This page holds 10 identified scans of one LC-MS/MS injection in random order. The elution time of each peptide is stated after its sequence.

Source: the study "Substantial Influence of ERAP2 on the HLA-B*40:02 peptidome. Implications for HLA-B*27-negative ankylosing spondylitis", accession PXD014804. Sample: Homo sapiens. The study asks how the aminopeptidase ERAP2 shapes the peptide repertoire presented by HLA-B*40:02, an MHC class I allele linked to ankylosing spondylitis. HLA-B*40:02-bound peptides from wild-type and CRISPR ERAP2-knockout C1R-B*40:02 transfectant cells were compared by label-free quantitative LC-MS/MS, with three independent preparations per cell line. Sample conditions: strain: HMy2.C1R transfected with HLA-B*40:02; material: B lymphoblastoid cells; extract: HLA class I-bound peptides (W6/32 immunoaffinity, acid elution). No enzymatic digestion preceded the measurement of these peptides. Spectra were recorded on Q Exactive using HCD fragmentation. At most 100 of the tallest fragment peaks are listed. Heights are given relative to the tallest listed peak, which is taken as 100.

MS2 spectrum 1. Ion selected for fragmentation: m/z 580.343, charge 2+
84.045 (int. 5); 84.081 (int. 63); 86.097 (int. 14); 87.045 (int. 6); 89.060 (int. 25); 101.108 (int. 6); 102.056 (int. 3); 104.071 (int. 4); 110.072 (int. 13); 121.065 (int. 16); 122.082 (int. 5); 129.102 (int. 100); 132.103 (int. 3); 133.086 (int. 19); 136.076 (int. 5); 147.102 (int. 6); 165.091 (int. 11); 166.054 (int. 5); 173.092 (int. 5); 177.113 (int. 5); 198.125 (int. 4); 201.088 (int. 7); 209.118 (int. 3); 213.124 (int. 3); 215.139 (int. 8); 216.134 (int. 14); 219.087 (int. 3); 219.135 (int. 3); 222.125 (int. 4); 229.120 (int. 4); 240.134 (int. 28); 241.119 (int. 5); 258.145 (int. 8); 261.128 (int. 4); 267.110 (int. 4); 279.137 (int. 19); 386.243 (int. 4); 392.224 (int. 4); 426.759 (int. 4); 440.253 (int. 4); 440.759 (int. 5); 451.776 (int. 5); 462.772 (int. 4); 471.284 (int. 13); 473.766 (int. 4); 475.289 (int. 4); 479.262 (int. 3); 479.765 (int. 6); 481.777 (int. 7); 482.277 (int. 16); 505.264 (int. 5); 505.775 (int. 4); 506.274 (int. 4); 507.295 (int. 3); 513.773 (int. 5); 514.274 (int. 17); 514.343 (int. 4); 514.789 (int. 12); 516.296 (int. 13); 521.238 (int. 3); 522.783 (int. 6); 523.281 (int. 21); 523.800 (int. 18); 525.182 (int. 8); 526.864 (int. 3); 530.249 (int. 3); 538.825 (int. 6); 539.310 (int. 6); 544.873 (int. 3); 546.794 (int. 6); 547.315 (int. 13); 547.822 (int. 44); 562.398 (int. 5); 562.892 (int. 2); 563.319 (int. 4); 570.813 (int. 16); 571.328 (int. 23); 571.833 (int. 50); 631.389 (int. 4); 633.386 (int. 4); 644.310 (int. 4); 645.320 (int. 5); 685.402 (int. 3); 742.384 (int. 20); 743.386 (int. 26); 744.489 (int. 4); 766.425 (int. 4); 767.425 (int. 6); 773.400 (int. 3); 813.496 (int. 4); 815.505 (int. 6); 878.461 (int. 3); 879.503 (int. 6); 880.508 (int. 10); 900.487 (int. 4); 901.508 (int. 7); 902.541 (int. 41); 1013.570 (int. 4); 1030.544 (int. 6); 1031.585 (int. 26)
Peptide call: KESALRKQSL - firm, 99%
Fragment matches: 84.045: imm E-H2O; 84.081: imm K-NH3; 86.097: imm L/I; 101.108: a1; 102.056: imm E; 132.103: y1; 219.135: y2; 240.134: b2-H2O; 241.119: b2-NH3; 258.145: b2; 451.776: y8²⁺; 462.772: b8-NH3²⁺; 471.284: b8²⁺; 475.289: y4; 507.295: y9-H2O²⁺; 516.296: y9²⁺; 571.833: prec-NH3²⁺; 631.389: y5; 685.402: b6; 813.496: b7; 815.505: y7; 902.541: y8; 1013.570: y9-H2O; 1031.585: y9
RT (min): 22.8

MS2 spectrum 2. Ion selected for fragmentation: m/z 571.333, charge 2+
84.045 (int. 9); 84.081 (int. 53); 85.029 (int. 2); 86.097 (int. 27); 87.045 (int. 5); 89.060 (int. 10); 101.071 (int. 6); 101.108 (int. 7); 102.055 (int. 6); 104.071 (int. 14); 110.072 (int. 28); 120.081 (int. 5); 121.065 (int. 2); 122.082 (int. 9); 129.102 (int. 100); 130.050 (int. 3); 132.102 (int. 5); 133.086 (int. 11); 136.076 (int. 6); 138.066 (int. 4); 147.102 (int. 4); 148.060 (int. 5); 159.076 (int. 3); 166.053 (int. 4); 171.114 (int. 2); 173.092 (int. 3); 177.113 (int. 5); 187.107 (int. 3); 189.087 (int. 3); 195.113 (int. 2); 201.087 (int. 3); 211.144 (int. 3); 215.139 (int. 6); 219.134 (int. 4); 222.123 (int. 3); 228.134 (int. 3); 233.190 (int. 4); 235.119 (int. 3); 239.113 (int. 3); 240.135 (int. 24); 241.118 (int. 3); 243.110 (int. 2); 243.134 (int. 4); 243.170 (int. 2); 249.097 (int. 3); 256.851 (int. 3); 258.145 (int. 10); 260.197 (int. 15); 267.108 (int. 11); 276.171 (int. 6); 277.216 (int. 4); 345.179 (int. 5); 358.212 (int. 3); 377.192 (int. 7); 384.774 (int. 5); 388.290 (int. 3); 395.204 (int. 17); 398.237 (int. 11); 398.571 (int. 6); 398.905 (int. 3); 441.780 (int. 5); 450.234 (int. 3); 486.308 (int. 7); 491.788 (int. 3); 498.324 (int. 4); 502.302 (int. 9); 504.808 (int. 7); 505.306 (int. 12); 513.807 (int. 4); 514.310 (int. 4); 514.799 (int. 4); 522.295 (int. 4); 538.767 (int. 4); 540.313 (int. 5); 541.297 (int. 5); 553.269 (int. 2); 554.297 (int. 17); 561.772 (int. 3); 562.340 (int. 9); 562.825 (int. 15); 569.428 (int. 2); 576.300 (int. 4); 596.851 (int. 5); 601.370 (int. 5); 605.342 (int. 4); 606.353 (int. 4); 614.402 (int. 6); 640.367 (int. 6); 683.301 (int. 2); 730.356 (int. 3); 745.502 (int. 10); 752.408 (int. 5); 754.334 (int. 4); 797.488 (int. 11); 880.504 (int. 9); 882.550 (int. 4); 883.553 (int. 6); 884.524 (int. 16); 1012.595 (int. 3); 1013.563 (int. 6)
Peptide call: KESPVVKGNAL - firm, 99%
Fragment matches: 84.045: imm E-H2O; 84.081: imm K-NH3; 86.097: imm L/I; 101.108: a1; 102.055: imm E; 132.102: y1; 240.135: b2-H2O; 241.118: b2-NH3; 258.145: b2; 345.179: b3; 502.302: y5; 541.297: b5; 562.825: prec-NH3²⁺; 601.370: y6; 640.367: b6; 797.488: y8; 884.524: y9; 1013.563: y10
RT (min): 32.4

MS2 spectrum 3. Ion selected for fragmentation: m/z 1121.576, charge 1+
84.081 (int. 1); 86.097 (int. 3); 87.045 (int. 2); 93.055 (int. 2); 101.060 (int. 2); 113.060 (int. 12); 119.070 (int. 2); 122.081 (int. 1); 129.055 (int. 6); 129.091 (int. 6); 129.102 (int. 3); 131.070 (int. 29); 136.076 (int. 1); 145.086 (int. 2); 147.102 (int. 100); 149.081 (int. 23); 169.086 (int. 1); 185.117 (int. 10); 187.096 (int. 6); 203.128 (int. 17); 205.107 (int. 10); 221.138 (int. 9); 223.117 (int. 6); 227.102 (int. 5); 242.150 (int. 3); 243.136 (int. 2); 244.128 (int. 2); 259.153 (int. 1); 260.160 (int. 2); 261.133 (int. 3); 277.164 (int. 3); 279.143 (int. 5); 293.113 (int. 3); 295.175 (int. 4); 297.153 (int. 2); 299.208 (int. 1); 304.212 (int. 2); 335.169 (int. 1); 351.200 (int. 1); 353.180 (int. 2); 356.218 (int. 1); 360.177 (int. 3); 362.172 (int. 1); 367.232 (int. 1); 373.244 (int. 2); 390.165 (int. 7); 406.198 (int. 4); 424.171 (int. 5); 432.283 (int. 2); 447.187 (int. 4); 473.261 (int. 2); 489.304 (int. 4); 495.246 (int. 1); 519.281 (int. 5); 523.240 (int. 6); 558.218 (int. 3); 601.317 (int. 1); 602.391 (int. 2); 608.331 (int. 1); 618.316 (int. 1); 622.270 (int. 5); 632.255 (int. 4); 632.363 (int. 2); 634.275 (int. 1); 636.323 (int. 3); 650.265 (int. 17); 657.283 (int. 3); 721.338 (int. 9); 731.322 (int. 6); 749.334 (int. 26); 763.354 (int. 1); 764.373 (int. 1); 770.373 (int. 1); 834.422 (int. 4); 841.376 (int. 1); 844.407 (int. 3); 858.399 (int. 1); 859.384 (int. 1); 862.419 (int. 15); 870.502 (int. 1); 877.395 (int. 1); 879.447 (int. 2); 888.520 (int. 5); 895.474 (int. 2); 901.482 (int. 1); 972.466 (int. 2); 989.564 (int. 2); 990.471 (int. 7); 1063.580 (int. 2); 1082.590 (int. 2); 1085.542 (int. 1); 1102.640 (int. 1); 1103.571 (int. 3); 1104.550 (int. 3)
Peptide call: IEEDYVIQL - firm, 99%
Fragment matches: 86.097: imm L/I; 136.076: imm Y; 242.150: y2-H2O; 243.136: b2; 260.160: y2; 373.244: y3; 622.270: a5; 632.255: b5-H2O; 650.265: b5; 721.338: a6; 731.322: b6-H2O; 749.334: b6; 834.422: a7; 844.407: b7-H2O; 862.419: b7; 879.447: y7; 972.466: b8-H2O; 990.471: b8; 1103.571: prec-H2O; 1104.550: prec-NH3
RT (min): 82.8

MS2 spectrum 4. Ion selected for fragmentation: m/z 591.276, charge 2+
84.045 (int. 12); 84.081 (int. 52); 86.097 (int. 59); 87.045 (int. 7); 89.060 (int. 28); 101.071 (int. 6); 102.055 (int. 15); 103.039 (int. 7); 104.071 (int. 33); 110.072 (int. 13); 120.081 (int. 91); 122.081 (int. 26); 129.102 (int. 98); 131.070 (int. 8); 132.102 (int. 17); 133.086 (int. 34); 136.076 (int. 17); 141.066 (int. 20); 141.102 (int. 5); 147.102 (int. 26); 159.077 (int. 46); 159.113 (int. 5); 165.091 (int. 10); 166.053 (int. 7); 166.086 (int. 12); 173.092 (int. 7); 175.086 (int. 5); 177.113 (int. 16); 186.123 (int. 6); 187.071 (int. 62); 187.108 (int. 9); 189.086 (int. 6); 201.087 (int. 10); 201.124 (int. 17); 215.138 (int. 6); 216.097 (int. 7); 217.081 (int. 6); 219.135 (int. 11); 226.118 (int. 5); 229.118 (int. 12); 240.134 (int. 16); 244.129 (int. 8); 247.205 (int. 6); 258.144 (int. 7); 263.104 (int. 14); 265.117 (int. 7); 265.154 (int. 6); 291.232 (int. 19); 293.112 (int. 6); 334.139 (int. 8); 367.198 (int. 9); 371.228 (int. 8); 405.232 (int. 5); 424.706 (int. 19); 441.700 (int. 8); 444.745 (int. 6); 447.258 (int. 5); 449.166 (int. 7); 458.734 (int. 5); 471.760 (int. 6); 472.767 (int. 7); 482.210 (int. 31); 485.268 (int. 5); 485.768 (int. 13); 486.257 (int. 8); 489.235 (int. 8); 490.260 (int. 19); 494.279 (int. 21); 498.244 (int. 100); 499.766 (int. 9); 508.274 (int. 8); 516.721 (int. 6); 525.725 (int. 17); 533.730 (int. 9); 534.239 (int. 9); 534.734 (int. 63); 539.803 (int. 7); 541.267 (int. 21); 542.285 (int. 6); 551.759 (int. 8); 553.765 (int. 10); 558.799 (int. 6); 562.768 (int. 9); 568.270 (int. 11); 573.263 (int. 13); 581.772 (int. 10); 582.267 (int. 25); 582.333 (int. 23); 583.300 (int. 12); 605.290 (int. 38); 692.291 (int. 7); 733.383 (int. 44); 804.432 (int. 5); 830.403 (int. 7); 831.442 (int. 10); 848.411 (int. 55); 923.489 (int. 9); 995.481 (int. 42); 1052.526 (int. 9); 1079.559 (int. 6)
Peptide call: GEFDKDRDSI - firm, 99%
Fragment matches: 84.045: imm E-H2O; 84.081: imm K-NH3; 86.097: imm L/I; 102.055: imm E; 120.081: imm F; 132.102: y1; 159.077: a2; 187.071: b2; 201.124: y2-H2O; 219.135: y2; 244.129: internal-DK; 263.104: internal-FD; 334.139: b3; 367.198: y6²⁺; 424.706: b7²⁺; 449.166: b4; 482.210: b8²⁺; 489.235: y8-H2O²⁺; 490.260: y4; 498.244: y8²⁺; 516.721: b9-H2O²⁺; 525.725: b9²⁺; 553.765: y9-H2O²⁺; 562.768: y9²⁺; 582.267: prec-H2O²⁺; 605.290: y5; 692.291: b6; 733.383: y6; 830.403: y7-H2O; 848.411: y7; 995.481: y8
RT (min): 41.2

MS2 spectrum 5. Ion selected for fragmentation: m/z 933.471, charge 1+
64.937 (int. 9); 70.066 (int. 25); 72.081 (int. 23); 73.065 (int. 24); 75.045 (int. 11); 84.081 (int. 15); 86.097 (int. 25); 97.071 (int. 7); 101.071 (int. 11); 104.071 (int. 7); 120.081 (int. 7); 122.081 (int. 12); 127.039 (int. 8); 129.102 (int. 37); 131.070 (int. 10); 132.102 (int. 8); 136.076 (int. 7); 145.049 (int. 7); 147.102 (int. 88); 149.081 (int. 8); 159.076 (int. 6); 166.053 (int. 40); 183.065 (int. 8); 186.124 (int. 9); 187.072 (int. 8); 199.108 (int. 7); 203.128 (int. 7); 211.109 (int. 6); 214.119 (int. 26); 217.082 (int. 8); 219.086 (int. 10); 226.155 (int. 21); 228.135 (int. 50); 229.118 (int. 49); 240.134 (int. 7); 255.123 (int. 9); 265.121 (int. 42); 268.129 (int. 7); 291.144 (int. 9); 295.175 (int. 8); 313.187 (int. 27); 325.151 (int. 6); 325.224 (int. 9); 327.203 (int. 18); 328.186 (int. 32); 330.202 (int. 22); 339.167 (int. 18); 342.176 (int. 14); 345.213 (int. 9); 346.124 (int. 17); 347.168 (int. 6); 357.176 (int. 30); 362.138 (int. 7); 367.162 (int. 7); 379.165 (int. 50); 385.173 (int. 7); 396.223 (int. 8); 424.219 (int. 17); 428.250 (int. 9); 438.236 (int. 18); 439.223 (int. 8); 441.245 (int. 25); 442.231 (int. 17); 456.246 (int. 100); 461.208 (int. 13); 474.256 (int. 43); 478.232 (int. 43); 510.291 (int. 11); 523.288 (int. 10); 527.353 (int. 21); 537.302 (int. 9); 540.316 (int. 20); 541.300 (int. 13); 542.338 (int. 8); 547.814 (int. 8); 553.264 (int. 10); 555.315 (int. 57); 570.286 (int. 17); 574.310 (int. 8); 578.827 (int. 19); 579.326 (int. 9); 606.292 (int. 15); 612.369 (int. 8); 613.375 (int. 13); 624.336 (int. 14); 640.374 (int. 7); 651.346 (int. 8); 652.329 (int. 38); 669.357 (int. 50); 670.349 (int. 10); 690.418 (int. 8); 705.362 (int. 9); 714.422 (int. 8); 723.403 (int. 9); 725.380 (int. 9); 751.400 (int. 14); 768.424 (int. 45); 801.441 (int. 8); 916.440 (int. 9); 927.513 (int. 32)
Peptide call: VEVQVNVM[Oxidation] - firm, 98%
Fragment matches: 72.081: imm V; 101.071: imm Q; 166.053: y1; 229.118: b2; 265.121: y2; 313.187: internal-VNV; 327.203: internal-VQV; 328.186: b3; 339.167: internal-EVQ-H2O; 342.176: internal-QVN; 357.176: internal-EVQ; 379.165: y3; 428.250: a4; 438.236: b4-H2O; 439.223: b4-NH3; 441.245: internal-VQVN; 456.246: b4; 461.208: y4-NH3; 478.232: y4; 537.302: b5-H2O; 555.315: b5; 606.292: y5; 651.346: b6-H2O; 652.329: b6-NH3; 669.357: b6; 705.362: y6; 751.400: b7-NH3; 768.424: b7; 916.440: prec-NH3
RT (min): 53.7

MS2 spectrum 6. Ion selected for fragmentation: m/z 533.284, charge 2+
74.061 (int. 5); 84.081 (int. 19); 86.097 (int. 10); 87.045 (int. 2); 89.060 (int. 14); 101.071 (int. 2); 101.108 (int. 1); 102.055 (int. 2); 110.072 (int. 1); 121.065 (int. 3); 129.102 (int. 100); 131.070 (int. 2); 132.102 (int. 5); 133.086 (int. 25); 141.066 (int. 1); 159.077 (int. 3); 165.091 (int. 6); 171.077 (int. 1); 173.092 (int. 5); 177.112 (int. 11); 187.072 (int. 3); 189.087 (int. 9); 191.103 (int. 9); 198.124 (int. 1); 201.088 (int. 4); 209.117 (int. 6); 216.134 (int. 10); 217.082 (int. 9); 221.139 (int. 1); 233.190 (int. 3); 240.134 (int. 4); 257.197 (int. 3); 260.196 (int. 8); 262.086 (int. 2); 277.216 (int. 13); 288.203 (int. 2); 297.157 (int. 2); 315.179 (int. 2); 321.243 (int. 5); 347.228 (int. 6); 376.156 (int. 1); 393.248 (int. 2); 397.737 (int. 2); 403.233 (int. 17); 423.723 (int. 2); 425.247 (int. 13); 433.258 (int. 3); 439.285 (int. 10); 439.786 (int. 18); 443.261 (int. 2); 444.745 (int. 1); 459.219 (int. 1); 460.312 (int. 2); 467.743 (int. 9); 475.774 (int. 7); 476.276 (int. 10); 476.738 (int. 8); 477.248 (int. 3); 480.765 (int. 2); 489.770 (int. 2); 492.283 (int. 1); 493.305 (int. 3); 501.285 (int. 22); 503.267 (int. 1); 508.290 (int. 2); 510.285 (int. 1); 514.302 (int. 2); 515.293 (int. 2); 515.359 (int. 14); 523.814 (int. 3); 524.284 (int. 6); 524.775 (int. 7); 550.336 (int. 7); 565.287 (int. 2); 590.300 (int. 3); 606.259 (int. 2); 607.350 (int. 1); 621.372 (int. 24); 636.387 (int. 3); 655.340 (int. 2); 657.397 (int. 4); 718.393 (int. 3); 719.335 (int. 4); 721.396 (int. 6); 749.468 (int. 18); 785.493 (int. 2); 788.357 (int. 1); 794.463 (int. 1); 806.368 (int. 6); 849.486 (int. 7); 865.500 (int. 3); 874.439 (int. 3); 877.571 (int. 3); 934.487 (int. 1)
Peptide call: SEKNM[Oxidation]ISKL - firm, 99%
Fragment matches: 84.081: imm K-NH3; 86.097: imm L/I; 101.108: imm K; 102.055: imm E; 132.102: y1; 189.087: a2; 217.082: b2; 260.196: y2; 347.228: y3; 393.248: y7-CH4SO²⁺; 425.247: y7²⁺; 459.219: b4; 460.312: y4; 467.743: b8²⁺; 480.765: y8-H2O²⁺; 489.770: y8²⁺; 501.285: prec-CH4SO²⁺; 524.284: prec-H2O²⁺; 524.775: prec-NH3²⁺; 606.259: b5; 607.350: y5; 655.340: b6-CH4SO; 657.397: y6-CH4SO; 719.335: b6; 721.396: y6; 788.357: b7-H2O; 806.368: b7; 849.486: y7
RT (min): 30.7

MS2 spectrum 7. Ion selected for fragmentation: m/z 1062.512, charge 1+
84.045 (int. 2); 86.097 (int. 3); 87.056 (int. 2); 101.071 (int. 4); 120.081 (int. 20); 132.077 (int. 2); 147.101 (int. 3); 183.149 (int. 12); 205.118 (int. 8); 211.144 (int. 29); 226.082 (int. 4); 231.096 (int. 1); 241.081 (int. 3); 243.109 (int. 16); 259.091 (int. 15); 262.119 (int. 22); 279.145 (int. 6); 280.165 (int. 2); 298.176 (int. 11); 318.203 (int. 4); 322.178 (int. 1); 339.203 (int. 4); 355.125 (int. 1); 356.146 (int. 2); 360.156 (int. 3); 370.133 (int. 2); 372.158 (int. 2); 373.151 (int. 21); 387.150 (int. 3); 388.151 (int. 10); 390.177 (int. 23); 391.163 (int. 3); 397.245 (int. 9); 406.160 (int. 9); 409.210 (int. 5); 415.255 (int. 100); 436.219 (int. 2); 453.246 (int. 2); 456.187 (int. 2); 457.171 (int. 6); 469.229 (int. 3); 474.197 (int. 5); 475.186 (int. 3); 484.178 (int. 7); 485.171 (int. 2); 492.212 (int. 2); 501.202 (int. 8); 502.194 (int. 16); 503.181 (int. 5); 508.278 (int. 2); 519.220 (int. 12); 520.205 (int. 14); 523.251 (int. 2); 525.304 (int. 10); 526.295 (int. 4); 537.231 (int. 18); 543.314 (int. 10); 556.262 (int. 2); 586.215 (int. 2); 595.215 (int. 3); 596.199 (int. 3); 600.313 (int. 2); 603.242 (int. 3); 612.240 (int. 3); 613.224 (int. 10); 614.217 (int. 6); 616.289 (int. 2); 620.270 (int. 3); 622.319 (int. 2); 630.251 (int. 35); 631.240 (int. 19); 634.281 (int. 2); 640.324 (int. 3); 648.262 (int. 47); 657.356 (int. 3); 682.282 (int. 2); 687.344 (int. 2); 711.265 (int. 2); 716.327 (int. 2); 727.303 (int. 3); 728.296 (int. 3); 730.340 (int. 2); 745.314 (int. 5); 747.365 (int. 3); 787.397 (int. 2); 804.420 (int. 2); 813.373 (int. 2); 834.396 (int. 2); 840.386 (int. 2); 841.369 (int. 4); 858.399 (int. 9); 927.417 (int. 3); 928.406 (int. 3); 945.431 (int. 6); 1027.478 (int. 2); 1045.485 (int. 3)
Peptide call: EEFNQPLSV - firm, 99%
Fragment matches: 84.045: imm E-H2O; 86.097: imm L/I; 87.056: imm N; 101.071: imm Q; 120.081: imm F; 183.149: internal-PL-CO; 205.118: y2; 211.144: internal-PL; 231.096: a2; 243.109: internal-NQ; 259.091: b2; 262.119: internal-FN; 280.165: internal-PLS-H2O; 298.176: internal-PLS; 318.203: y3; 339.203: internal-QPL; 373.151: internal-EFN-H2O; 390.177: internal-FNQ; 391.163: internal-EFN; 397.245: y4-H2O; 406.160: b3; 415.255: y4; 453.246: internal-NQPL; 492.212: a4; 502.194: b4-H2O; 503.181: b4-NH3; 519.220: internal-EFNQ; 520.205: b4; 525.304: y5-H2O; 543.314: y5; 620.270: a5; 630.251: b5-H2O; 631.240: b5-NH3; 640.324: y6-NH3; 648.262: b5; 657.356: y6; 727.303: b6-H2O; 745.314: b6; 787.397: y7-NH3; 804.420: y7; 840.386: b7-H2O; 841.369: b7-NH3; 858.399: b7; 927.417: b8-H2O; 928.406: b8-NH3; 945.431: b8; 1045.485: prec-NH3
RT (min): 71.3

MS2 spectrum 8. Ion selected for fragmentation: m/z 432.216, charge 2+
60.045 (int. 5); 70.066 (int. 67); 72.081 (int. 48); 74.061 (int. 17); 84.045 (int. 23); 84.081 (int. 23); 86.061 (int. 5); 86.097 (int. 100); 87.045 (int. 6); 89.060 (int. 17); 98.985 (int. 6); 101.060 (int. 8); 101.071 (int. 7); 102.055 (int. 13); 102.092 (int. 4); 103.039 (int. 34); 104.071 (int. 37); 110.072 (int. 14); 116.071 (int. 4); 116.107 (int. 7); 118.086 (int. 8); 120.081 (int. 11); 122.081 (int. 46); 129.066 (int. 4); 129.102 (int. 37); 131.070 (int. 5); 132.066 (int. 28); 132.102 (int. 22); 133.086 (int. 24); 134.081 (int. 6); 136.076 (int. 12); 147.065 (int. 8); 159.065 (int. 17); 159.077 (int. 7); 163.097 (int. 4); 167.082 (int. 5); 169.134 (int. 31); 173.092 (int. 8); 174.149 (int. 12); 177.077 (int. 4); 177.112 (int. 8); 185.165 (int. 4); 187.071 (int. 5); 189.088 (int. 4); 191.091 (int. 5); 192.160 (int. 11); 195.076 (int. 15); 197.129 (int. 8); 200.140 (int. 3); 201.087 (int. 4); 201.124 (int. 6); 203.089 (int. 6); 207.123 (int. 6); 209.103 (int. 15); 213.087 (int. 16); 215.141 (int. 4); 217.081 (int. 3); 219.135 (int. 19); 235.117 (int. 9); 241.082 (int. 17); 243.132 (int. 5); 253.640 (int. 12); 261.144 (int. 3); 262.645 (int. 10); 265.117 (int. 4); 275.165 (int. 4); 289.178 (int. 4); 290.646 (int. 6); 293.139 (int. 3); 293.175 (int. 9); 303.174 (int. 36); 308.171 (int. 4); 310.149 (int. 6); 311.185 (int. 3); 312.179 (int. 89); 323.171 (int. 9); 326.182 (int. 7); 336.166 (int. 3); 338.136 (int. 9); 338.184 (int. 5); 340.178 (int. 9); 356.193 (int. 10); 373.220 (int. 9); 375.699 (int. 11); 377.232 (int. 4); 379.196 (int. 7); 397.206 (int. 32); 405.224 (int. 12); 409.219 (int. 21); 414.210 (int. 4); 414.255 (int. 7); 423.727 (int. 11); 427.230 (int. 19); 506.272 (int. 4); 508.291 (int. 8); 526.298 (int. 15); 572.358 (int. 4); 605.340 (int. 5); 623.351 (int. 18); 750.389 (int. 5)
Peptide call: [Gln->pyro-Glu]-QEPVAHTV - firm, 99%
Fragment matches: 70.066: imm P; 72.081: imm V; 74.061: imm T; 84.045: a1; 101.071: imm Q; 102.055: imm E; 110.072: imm H; 118.086: y1; 201.124: y2-H2O; 213.087: a2; 219.135: y2; 241.082: b2; 303.174: y6-H2O²⁺; 308.171: internal-VAH; 310.149: internal-AHT; 312.179: y6²⁺; 338.136: b3; 338.184: y3-H2O; 356.193: y3; 397.206: internal-EPVA; 405.224: internal-PVAH; 409.219: y4-H2O; 427.230: y4; 506.272: internal-PVAHT; 508.291: y5-H2O; 526.298: y5; 605.340: y6-H2O; 623.351: y6
RT (min): 42.7

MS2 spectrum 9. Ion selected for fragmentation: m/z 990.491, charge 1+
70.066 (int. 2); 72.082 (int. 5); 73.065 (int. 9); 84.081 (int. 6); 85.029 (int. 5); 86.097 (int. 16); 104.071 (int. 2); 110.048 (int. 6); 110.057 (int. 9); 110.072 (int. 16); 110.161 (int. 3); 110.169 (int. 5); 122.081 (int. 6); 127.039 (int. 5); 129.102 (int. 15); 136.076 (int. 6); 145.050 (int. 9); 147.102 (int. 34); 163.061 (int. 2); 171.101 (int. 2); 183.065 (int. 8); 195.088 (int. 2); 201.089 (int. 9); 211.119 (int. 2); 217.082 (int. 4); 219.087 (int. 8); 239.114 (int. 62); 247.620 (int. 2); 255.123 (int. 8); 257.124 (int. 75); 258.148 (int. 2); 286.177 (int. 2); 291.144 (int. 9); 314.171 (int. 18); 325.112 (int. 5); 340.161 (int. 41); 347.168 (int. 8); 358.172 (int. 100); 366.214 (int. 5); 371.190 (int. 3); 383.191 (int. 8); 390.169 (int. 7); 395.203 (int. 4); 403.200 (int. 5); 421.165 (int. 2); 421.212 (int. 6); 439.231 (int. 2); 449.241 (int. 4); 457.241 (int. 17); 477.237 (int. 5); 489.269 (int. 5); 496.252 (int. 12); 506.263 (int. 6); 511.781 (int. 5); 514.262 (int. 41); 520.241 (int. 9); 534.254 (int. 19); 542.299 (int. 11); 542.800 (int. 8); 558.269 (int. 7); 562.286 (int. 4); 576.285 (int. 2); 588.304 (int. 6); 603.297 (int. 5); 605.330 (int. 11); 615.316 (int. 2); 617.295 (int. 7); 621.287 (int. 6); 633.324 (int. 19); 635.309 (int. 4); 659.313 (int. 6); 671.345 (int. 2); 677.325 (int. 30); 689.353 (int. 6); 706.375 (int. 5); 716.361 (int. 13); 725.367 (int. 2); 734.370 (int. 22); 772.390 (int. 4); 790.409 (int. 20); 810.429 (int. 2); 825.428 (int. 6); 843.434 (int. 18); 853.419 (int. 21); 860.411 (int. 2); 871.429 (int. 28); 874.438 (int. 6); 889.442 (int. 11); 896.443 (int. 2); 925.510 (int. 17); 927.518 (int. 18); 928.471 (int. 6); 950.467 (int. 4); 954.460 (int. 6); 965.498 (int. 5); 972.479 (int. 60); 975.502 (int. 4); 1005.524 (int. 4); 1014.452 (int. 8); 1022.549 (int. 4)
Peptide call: AEIYGVTHT - firm, 99%
Fragment matches: 72.082: imm V; 86.097: imm L/I; 110.072: imm H; 136.076: imm Y; 201.089: b2; 239.114: y2-H2O; 257.124: y2; 286.177: a3; 314.171: b3; 340.161: y3-H2O; 358.172: y3; 395.203: internal-GVTH; 439.231: y4-H2O; 449.241: a4; 457.241: y4; 477.237: b4; 496.252: y5-H2O; 506.263: a5; 514.262: y5; 534.254: b5; 605.330: a6; 615.316: b6-H2O; 633.324: b6; 659.313: y6-H2O; 677.325: y6; 706.375: a7; 716.361: b7-H2O; 734.370: b7; 790.409: y7; 843.434: a8; 853.419: b8-H2O; 871.429: b8; 972.479: prec-H2O
RT (min): 44.7

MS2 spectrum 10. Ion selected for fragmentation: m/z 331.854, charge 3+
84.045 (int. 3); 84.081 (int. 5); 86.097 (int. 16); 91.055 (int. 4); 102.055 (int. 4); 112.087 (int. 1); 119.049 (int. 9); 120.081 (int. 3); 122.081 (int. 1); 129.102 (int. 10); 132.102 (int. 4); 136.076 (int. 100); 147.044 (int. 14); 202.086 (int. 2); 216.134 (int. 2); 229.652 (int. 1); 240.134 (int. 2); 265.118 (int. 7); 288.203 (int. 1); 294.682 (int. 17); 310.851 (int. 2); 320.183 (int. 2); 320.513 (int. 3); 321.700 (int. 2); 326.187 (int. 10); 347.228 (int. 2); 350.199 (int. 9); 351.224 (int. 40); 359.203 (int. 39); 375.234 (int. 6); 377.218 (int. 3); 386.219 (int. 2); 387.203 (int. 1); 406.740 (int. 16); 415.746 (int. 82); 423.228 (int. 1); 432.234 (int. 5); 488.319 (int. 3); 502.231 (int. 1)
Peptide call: YEGRISRL - firm, 99%
Fragment matches: 84.045: imm E-H2O; 86.097: imm L/I; 102.055: imm E; 112.087: imm R-NH3; 132.102: y1; 136.076: imm Y; 265.118: a2; 288.203: y2; 351.224: y6²⁺; 375.234: y3; 406.740: y7-H2O²⁺; 415.746: y7²⁺; 488.319: y4
RT (min): 37.0